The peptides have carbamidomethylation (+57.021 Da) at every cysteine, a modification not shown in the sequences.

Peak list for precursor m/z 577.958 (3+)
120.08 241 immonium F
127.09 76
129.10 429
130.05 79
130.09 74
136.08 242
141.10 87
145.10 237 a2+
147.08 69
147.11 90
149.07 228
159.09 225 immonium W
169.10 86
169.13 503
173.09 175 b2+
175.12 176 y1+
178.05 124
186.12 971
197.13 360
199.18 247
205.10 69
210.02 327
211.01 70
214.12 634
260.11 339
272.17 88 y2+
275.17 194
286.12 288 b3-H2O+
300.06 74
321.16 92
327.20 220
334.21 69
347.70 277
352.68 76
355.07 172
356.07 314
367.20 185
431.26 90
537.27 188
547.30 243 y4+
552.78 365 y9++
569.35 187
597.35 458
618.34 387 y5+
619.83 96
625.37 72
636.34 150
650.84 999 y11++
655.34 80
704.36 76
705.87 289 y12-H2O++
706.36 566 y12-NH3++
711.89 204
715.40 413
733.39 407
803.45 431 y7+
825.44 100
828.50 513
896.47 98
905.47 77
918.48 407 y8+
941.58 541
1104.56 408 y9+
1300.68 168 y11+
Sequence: ATMQPVWDGKAFQPR (99%)
Calculated mass: 1730.8563 Da | Bond coverage: 9 of 14 | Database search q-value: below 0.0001 | Protein match: Dihydrolipoyllysine-residue acetyltransferase component of pyruvate dehydrogenase complex (aceF, Q59638) | Position in protein: 495-509
Probably co-isolated: NLRGGVPMATPVFDGAK [z=3] - 147.11 [y1+], 275.17 [y3+], 537.27 [y5+], 597.35 [b6+], 733.39 [y7+], 825.44 [b8+], 896.47 [b9+], 905.47 [y9+]

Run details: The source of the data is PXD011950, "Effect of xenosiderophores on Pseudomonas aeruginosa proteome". Sample species: Pseudomonas aeruginosa PAO1. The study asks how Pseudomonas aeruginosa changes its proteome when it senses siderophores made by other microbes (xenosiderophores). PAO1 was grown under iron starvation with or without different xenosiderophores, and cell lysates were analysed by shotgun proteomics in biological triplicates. Experimental condition: strain: PAO1; material: cell lysate; medium: iron-starvation medium. Enzymatic digestion was performed using trypsin. MS instrument: Q Exactive.